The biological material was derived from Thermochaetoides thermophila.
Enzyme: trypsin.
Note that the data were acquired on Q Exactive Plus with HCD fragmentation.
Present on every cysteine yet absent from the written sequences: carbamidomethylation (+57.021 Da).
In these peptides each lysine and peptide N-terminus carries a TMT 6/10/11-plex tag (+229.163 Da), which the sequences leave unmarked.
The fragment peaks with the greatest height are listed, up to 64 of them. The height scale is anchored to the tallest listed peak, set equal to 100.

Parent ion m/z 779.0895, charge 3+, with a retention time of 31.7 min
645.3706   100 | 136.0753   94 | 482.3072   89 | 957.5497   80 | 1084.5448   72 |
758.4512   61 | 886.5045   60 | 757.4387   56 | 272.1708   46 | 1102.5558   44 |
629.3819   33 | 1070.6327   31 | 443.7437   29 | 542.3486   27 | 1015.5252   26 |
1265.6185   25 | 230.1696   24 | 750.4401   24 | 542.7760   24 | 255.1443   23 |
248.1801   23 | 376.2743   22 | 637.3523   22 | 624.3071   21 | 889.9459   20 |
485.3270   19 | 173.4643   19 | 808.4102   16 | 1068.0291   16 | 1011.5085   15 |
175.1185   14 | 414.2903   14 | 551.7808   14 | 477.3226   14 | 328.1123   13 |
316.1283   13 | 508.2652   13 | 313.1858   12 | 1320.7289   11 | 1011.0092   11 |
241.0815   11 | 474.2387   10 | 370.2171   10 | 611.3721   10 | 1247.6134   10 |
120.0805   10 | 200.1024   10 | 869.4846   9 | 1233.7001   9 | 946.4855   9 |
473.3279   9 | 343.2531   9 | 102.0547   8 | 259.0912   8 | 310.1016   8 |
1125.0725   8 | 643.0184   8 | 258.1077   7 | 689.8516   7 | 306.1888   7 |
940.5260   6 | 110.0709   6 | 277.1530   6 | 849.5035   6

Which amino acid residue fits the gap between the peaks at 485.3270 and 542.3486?
Difference 57.0216, in line with glycine (G) (residue mass 57.0215).

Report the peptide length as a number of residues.
Length: 19 residues.

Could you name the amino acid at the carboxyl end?
The residue is arginine (R).

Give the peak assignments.
  102.05 imm(E)
  136.08 imm(Y)
  175.12 y1
  200.10 int. AQ
  230.17 intact tag
  241.08 int. EE-H2O
  255.14 y2-NH3
  258.11 int. QE
  259.09 int. EE
  272.17 y2
  277.15 int. YL
  313.19 int. LAQ
  343.25 b1
  414.29 b2
  482.31 y4
  485.33 b3
  542.35 b4
  611.37 b5-H2O
  629.38 b5
  645.37 y5
  757.44 b6
  758.45 y6
  869.48 y7-NH3
  886.50 y7
  940.53 y8-NH3
  957.55 y8
  1015.53 b8
  1070.63 y9
  1084.54 b9-H2O
  1102.56 b9
  1233.70 y10
  1247.61 b10-H2O
  1265.62 b10
  1320.73 y11

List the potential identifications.
LAAGSQEESYLAQLYPIPR
Match probability: 99%
Other contenders: none found

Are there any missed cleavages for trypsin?
The peptide contains none.

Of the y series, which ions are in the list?
y1, y2, y4, y5, y6, y7, y8, y9, y10 and y11.

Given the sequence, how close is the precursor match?
Since the calculated m/z is 779.0880, the error works out to +1.9 ppm.